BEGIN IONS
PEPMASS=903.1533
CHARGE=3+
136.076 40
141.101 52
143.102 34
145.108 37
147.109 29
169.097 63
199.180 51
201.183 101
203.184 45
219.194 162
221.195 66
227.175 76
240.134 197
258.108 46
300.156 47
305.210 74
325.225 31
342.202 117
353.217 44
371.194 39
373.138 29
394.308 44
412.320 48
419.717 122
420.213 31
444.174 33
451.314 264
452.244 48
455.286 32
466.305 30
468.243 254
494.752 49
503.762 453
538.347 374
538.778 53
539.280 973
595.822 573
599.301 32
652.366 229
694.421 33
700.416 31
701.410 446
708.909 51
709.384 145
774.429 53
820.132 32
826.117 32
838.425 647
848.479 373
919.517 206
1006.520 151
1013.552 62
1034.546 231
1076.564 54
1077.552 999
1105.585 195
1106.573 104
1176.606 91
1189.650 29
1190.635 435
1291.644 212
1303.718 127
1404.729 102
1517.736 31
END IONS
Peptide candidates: {"[+304.2054]-M[+15.9949]GSIEPAAILLDAADAFYSK[+304.2054]": "99%"}
Mods: an iTRAQ 8-plex tag on the N-terminus, oxidation on M1 and an iTRAQ 8-plex tag on K20
Chemical formula: C108[13C]14H195N27[15N]2O37S
Source protein: Uncharacterized protein (PHATRDRAFT_47275, B7G3T9)
Position in protein: 474-493
Taxon: Phaeodactylum tricornutum
Order not shown by the fragments: G2-I4, P6-A7
Annotation: Y immonium 136.076, int PA-CO 141.101, int PA 169.097, int IL-CO 199.180, int IL 227.175, int PAA 240.134, int DAA 258.108, int LDA 300.156, whole tag 305.210, y3-H2O^2 342.202, int PAAI 353.217, int LDAA 371.194, y1 451.314, b1 452.244, int ILLD 455.286, y2 538.347, y3 701.410, b4 709.384, b5-CH4SO 774.429, b5 838.425, y4 848.479, y5 919.517, b7 1006.520, b8-CH4SO 1013.552, y6 1034.546, b8 1077.552, y7 1105.585, y8 1176.606, b9 1190.635, y9 1291.644, b10 1303.718, y10 1404.729

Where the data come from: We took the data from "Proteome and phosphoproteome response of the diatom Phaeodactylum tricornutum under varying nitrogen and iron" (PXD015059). Sample source (organism): Phaeodactylum tricornutum. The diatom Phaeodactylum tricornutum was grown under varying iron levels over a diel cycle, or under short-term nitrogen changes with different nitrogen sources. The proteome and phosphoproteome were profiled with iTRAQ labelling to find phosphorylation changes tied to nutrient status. The sample: material: cells. Enzymatic digestion was performed using trypsin. Source instrument: LTQ Orbitrap Velos.